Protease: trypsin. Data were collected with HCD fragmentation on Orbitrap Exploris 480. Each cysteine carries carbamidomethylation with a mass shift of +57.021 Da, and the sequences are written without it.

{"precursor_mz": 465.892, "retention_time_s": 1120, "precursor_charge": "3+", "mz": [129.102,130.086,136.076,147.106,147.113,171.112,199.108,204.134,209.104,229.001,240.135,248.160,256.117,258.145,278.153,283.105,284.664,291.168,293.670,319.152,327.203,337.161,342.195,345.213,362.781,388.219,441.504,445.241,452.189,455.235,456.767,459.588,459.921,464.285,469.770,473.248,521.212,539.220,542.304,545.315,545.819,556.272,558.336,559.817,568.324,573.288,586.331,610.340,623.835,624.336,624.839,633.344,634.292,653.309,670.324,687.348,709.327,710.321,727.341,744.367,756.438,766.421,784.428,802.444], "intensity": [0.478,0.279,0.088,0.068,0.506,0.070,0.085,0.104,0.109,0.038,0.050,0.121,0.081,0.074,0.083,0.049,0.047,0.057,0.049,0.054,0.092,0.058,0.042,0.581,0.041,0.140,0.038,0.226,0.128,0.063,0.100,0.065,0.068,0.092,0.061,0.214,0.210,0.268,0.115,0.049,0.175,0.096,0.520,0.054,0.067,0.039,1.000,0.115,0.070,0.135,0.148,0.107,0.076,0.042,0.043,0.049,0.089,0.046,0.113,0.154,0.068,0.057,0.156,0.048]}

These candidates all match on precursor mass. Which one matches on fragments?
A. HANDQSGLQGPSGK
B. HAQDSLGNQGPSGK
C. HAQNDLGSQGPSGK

B, which is HAQDSLGNQGPSGK. Matched b and y ion counts: 7 for A, 12 for B and 8 for C.

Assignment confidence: 99%
Annotated peaks:
147.113	y1
129.102	y1-H2O
130.086	y1-NH3
539.220	b5
445.241	y5
521.212	b5-H2O
744.367	y8
388.219	y4
452.189	b4
727.341	y8-NH3
209.104	b2
204.134	y2
556.272	y6-NH3
709.327	b7
634.292	b6-H2O
258.145	int. SLG
337.161	b3
291.168	y3
319.152	b3-H2O
240.135	int. SLG-H2O
687.348	y7
670.324	y7-NH3